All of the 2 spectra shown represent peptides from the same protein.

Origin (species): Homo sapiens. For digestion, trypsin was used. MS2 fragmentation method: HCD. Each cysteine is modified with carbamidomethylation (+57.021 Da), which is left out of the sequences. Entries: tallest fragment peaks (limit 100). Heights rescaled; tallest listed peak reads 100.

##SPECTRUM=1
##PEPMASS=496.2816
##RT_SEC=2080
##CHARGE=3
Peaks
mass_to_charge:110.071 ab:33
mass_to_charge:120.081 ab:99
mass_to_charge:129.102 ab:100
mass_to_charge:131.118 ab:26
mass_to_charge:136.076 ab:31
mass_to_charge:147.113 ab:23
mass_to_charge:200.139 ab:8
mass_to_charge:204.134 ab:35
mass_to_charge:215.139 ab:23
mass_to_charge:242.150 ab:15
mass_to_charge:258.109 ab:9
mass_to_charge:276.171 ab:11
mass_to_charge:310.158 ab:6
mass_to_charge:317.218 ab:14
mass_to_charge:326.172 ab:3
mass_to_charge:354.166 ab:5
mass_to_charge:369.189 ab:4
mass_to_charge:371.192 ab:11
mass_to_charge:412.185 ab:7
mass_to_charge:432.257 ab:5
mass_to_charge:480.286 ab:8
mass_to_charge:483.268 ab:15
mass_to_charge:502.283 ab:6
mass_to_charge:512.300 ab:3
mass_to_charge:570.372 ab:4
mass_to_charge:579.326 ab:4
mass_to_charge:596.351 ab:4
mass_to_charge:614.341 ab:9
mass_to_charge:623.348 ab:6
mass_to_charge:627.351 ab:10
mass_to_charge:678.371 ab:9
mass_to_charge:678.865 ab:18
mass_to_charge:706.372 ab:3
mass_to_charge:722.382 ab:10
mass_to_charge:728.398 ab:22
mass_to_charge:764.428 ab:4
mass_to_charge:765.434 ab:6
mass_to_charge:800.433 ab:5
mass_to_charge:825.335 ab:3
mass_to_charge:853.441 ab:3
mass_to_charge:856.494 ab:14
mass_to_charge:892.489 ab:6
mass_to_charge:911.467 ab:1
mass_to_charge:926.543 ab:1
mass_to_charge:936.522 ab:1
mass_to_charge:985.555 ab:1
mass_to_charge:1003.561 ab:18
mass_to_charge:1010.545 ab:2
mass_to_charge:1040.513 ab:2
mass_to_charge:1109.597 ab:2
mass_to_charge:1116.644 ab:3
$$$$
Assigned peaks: 147.11: y1; 204.13: y2; 317.22: y3; 480.29: y4; 627.35: y5; 728.40: y6; 856.49: y7; 1003.56: y8; 502.28: y8²⁺; 1116.64: y9; 623.35: y10²⁺; 242.15: b2; 371.19: b3; 129.10: y1-H2O; 985.56: y8-H2O; 614.34: y10-H2O²⁺; 678.37: y11-H2O²⁺; 678.87: y11-NH3²⁺; 354.17: b3-NH3; 258.11: internal QE; 276.17: internal FK; 412.19: internal TFY; 120.08: imm. F; 136.08: imm. Y
Best candidate: LQEIFKTFYLGK, probability 99%

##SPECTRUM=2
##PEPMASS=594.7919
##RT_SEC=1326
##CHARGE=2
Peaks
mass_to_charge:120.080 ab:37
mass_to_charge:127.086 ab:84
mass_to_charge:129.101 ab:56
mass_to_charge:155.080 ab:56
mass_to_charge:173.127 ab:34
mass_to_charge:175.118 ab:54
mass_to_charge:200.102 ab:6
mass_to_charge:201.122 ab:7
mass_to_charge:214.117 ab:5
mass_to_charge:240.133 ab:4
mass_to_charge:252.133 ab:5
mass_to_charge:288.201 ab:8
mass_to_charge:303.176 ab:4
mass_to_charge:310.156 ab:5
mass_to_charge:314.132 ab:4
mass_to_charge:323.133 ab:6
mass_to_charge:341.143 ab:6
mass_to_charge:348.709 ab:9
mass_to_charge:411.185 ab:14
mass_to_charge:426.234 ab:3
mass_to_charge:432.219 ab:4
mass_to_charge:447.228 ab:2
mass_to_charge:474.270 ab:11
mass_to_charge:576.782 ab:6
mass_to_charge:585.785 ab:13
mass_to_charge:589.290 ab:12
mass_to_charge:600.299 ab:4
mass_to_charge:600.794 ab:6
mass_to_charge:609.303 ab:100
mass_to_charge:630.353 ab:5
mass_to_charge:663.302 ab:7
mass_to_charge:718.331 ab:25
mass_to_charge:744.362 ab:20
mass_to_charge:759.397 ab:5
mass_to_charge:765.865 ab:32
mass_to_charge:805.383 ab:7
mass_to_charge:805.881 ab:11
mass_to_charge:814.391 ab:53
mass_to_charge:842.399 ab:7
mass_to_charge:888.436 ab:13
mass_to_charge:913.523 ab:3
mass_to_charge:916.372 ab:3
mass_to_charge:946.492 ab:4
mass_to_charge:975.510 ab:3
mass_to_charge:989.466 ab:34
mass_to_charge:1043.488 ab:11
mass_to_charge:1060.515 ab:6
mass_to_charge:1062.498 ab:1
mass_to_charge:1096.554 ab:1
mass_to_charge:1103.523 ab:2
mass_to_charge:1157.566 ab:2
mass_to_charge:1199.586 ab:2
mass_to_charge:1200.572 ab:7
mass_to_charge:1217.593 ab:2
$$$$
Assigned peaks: 175.12: y1; 288.20: y2; 589.29: y5; 718.33: y6; 888.44: y8; 1060.52: y10; 200.10: b2; 600.30: b6; 814.39: y7-NH3; 1043.49: y10-NH3; 341.14: b4-NH3; 585.79: precursor-H2O²⁺
Best candidate: QATGIEDGELR, probability 99%

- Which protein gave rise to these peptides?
  Cullin-4B (CUL4B, Q13620).

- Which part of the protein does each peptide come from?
  LQEIFKTFYLGK (704-715), QATGIEDGELR (769-779).

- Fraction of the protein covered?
  They account for 23 of the protein's 913 residues (3%).